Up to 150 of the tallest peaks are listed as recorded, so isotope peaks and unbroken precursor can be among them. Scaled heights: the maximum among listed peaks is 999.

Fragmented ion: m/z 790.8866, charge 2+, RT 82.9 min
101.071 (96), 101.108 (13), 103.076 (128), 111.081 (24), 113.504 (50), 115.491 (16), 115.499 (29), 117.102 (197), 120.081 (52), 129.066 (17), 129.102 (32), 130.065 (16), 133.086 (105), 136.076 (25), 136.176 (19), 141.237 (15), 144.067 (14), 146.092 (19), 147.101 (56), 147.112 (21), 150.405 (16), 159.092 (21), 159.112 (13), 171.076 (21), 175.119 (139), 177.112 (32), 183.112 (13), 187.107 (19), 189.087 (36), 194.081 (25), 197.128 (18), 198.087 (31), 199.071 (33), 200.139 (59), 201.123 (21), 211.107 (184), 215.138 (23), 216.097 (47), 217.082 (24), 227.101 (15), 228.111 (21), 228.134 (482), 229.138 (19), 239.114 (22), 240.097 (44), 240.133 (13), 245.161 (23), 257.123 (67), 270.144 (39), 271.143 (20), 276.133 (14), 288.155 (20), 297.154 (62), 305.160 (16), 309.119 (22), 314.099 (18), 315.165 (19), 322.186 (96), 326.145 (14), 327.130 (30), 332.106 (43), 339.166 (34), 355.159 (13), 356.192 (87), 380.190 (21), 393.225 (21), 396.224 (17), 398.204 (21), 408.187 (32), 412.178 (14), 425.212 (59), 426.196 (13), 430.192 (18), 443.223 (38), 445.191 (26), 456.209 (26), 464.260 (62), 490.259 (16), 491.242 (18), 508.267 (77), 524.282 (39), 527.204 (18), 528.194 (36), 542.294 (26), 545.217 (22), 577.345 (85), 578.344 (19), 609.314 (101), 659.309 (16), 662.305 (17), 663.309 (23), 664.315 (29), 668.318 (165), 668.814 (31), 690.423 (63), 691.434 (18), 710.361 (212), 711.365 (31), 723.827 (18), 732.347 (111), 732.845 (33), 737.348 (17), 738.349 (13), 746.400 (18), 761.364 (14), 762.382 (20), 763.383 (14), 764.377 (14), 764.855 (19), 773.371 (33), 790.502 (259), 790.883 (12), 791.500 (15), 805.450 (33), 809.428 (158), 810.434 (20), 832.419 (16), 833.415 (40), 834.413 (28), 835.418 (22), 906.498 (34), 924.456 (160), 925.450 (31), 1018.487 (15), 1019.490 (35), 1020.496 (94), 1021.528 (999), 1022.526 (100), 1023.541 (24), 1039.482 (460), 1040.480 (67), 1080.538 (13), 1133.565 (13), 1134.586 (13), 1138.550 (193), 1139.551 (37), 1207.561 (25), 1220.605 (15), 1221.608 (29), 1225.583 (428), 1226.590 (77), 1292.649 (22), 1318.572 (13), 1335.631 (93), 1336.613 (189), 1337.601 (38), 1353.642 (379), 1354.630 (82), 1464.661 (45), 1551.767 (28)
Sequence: VQQSVDDVTTWFR (near certain, 99%)
Modified residues: none; Elemental formula: C70H105N19O23; Bonds covered: 11 of 12; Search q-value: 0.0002; Source protein: PsbP C-terminal domain-containing protein (AXG93_1487s1320, A0A176WQL4); Residues: 136-148; Neutral mass: 1579.759 Da; Residues whose order the peaks leave open: V1-Q2
Annotated peaks: 101.07 Imm-Q | 120.08 Imm-F | 159.09 Imm-W | 159.11 internal SV-CO | 175.12 y1 | 183.11 internal VT-H2O | 187.11 internal SV | 198.09 internal QS-H2O | 200.14 a2 | 201.12 internal VT | 211.11 b2-NH3 | 216.10 internal QS | 228.13 b2 | 229.14 b2 iso1 | 257.12 internal QQ | 297.15 internal QSV-H2O | 305.16 y2-NH3 | 315.17 internal QSV | 322.19 y2 | 339.17 b3-NH3 | 356.19 b3 | 425.21 b4-H2O | 426.20 b4-NH3 | 430.19 internal QSVD | 443.22 b4 | 491.24 y3-NH3 | 508.27 y3 | 524.28 b5-H2O | 542.29 b5 | 609.31 y4 | 668.32 y11-H2O++ | 668.81 y11-H2O++ iso1 | 710.36 y5 | 711.37 y5 iso1 | 732.35 y12-H2O++ | 732.85 y12-H2O++ iso1 | 790.88 parent++ | 809.43 y6 | 810.43 y6 iso1 | 924.46 y7 | 1039.48 y8 | 1040.48 y8 iso1 | 1138.55 y9 | 1139.55 y9 iso1 | 1207.56 y10-H2O | 1225.58 y10 | 1226.59 y10 iso1 | 1335.63 y11-H2O | 1336.61 y11-NH3 | 1353.64 y11 | 1464.66 y12-NH3

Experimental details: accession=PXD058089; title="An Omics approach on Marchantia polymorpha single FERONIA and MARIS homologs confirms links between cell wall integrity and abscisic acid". The sample was sourced from Marchantia polymorpha. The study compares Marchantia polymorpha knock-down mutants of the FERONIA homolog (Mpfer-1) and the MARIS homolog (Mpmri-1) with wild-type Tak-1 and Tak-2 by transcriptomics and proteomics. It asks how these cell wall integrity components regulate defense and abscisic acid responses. Conditions of this sample: run type: fraction series; material: thallus with rhizoids; pooled conditions: Tak-1, Tak-2, Mpfer-1, Mpmri-1; extract: strong cation exchange fractionation; fraction: SCX fraction 6. Enzymatic digestion was performed using trypsin. These are HCD spectra acquired on Q Exactive Plus.